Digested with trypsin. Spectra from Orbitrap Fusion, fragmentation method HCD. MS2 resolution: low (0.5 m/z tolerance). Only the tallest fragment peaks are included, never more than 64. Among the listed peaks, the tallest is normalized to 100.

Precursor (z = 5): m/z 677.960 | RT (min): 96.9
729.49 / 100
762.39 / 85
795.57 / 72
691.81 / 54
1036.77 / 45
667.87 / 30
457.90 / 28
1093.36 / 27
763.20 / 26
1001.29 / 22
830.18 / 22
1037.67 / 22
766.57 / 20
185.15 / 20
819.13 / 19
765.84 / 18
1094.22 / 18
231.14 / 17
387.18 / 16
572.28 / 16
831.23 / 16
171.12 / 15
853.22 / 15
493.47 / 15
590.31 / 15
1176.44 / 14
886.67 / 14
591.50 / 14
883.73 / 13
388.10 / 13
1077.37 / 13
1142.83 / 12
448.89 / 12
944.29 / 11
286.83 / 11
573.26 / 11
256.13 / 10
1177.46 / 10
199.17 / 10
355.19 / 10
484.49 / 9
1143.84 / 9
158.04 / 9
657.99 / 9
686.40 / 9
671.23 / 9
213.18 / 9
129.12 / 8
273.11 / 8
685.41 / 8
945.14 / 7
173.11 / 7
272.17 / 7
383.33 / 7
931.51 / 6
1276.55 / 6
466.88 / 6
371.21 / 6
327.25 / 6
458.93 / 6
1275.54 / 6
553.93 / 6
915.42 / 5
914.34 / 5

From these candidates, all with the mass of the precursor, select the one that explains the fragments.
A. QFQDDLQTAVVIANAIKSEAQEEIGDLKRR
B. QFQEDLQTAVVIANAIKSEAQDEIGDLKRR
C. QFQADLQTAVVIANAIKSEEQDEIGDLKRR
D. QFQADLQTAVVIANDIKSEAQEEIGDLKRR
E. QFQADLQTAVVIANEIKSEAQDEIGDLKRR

D fits best. b and y ions matched to peaks: 12 for A, 7 for B, 18 for C, 24 for D and 18 for E.

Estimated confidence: 0.99
Fragment ions: 729.49 -> y19+++, 762.39 -> y20+++, 795.57 -> y21+++, 691.81 -> y18+++, 1036.77 -> y18++ or b19++, 667.87 -> y17+++, 1093.36 -> y19++, 1001.29 -> y17++, 830.18 -> y14++, 765.84 -> y13++, 572.28 -> y4, 590.31 -> b5, 886.67 -> y15++, 1142.83 -> y20++, 944.29 -> y16++, 286.83 -> y4++, 158.04 -> y1-NH3, 657.99 -> y11++ or b12++, 466.88 -> b8++, 915.42 -> b8-NH3, 914.34 -> b8-H2O